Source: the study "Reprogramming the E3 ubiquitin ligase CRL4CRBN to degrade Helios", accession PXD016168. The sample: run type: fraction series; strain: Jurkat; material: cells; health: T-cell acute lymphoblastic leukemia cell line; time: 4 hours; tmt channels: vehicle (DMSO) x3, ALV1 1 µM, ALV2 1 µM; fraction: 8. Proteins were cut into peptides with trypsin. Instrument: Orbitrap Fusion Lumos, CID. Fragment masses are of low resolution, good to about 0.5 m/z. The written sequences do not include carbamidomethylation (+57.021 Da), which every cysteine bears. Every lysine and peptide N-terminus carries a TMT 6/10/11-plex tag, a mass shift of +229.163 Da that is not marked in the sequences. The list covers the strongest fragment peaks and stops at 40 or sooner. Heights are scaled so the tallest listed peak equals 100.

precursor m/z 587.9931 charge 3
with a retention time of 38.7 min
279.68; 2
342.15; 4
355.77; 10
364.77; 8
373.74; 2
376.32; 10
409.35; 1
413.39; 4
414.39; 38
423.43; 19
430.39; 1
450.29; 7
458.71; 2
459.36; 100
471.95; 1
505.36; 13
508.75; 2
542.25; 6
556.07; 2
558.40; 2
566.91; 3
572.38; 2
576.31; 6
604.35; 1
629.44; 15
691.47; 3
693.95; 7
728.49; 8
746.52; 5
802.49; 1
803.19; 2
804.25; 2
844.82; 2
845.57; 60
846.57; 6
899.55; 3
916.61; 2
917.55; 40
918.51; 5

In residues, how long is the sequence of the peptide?
Length: 12 residues.

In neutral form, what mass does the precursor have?
1760.957 Da, calculated as (m/z − 1.00728) × 3.

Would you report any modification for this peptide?
No, nothing to report.

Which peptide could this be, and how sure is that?
TVQSTVPEDAEK
Estimated probability: 99%

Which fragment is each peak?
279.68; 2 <unknown>
342.15; 4 <unknown>
355.77; 10 <unknown>
364.77; 8 <unknown>
373.74; 2 <unknown>
376.32; 10 <y1>
409.35; 1 <unknown>
413.39; 4 <unknown>
414.39; 38 <b6-H2O^2+>
423.43; 19 <b6^2+>
430.39; 1 <b2>
450.29; 7 <y6-H2O^2+>
458.71; 2 <unknown>
459.36; 100 <y6^2+>
471.95; 1 <unknown>
505.36; 13 <y2>
508.75; 2 <unknown>
542.25; 6 <unknown>
556.07; 2 <unknown>
558.40; 2 <unknown>
566.91; 3 <unknown>
572.38; 2 <unknown>
576.31; 6 <y3>
604.35; 1 <unknown>
629.44; 15 <b10^2+>
691.47; 3 <y4>
693.95; 7 <b11^2+>
728.49; 8 <b5-H2O>
746.52; 5 <b5>
802.49; 1 <unknown>
803.19; 2 <unknown>
804.25; 2 <unknown>
844.82; 2 <unknown>
845.57; 60 <b6>
846.57; 6 <b6 M+1>
899.55; 3 <y6-H2O>
916.61; 2 <unknown>
917.55; 40 <y6>
918.51; 5 <y6 M+1>